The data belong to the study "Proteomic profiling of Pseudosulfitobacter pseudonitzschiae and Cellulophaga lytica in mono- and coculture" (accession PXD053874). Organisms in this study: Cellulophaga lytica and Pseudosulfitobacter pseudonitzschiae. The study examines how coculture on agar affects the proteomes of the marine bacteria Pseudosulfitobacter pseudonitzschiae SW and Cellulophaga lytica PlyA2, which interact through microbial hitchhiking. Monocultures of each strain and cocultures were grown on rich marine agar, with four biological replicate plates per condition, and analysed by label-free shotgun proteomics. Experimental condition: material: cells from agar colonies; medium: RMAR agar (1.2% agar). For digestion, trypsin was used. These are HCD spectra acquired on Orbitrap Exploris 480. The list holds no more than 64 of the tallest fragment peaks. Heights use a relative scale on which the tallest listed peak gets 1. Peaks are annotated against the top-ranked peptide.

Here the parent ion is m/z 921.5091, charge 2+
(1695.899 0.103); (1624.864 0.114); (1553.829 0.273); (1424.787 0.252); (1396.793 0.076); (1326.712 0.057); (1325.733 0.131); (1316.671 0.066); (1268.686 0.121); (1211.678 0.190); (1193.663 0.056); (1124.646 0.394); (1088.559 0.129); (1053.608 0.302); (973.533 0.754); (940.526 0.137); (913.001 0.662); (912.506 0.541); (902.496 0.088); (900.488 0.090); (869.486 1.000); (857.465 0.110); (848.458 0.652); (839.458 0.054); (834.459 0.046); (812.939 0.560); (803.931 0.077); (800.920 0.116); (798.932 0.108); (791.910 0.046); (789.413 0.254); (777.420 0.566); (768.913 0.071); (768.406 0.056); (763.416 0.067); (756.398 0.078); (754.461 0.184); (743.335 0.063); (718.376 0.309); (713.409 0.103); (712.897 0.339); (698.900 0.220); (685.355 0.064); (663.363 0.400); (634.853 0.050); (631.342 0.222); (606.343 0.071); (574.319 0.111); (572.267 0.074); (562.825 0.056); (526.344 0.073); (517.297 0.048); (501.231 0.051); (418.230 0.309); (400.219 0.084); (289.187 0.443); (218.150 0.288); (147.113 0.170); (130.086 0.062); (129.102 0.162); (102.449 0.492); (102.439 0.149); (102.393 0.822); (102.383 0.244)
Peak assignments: 129.10: y1-H2O, 130.09: y1-NH3, 147.11: y1, 218.15: y2, 289.19: y3, 400.22: y4-H2O, 418.23: y4, 517.30: y5, 526.34: b4, 562.83: b10^2, 574.32: y6, 606.34: b11^2, 631.34: y7, 634.85: b12^2, 663.36: b13^2, 712.90: b14^2, 718.38: y8, 754.46: b6, 768.41: b15-H2O^2, 768.91: b15-NH3^2, 777.42: b15^2, 789.41: y9, 791.91: y16-H2O^2, 800.92: y16^2, 803.93: b16-H2O^2, 812.94: b16^2, 839.46: b17-H2O^2, 848.46: b17^2, 869.49: b7, 902.50: y10, 912.51: p-H2O^2, 913.00: p-NH3^2, 940.53: b8, 973.53: y11, 1053.61: b9, 1088.56: y12, 1124.65: b10, 1193.66: b11-H2O, 1211.68: b11, 1268.69: b12, 1316.67: y14, 1325.73: b13, 1396.79: a14, 1424.79: b14, 1553.83: b15, 1624.86: b16, 1695.90: b17
Sequence: LKQRVEDALASGGVEAAK
Confidence: confident
Elemental formula: C78H136N24O27; Calculated monoisotopic mass: 1841.0007 Da; Share of listed intensity explained: 80%; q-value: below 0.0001; Protein: MotA/TolQ/ExbB proton channel (Celly_1826, F0RC15); Location: 86-103; Species: Cellulophaga lytica; Neutral mass: 1841.004 Da; Order not shown by the fragments: L1-K2, Q3-R4, V5-E6